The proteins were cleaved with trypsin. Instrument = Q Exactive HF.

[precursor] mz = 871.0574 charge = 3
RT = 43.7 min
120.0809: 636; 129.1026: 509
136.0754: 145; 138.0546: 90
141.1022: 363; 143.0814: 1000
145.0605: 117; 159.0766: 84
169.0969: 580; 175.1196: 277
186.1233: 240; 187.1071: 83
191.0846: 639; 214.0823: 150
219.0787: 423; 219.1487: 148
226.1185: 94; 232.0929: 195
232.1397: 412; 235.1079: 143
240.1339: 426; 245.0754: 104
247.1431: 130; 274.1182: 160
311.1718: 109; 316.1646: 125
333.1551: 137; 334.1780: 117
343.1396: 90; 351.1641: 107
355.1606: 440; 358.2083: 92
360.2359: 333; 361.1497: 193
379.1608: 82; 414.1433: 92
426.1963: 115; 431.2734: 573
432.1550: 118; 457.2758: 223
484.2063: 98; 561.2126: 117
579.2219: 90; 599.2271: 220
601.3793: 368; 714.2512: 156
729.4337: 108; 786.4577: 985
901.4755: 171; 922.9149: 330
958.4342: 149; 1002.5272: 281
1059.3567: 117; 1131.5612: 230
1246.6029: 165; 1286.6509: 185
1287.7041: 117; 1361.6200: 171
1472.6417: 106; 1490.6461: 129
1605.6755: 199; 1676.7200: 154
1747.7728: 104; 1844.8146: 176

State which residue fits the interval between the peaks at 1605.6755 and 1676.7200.
The step is 71.0445; alanine (A) has residue mass 71.0371 and matches it.

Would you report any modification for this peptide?
Yes. Reportable: deamidation on N18.

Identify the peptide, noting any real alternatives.
1. SMSGSFVAPAADEDDETN[+0.9840]GQGIAKGR, 99%

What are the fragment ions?
143.0814	internal-AA
786.4577	y8
191.0846	a2
120.0809	imm F
169.0969	internal-AP
431.2734	y4
355.1606	internal-PAAD
240.1339	internal-APA
219.0787	b2
232.1397	y2
601.3793	y6
141.1022	internal-AP-28
360.2359	y3
922.9149	y18^2+
1002.5272	y10
175.1196	y1
186.1233	internal-KG
1131.5612	y11
599.2271	internal-PAADED
1605.6755	y15
232.0929	internal-SGS
1844.8146	y18
1361.6200	y13
901.4755	y9
1246.6029	y12
1676.7200	y16
214.0823	internal-SGS-18
958.4342	y19^2+
219.1487	internal-FV-28
235.1079	internal-SF
247.1431	internal-FV
1490.6461	y14
432.1550	b5-18
145.0605	internal-SG
311.1718	internal-APAA
729.4337	y7
1472.6417	y14-18
1747.7728	y17
245.0754	internal-DE
579.2219	b6-18
379.1608	internal-SGSF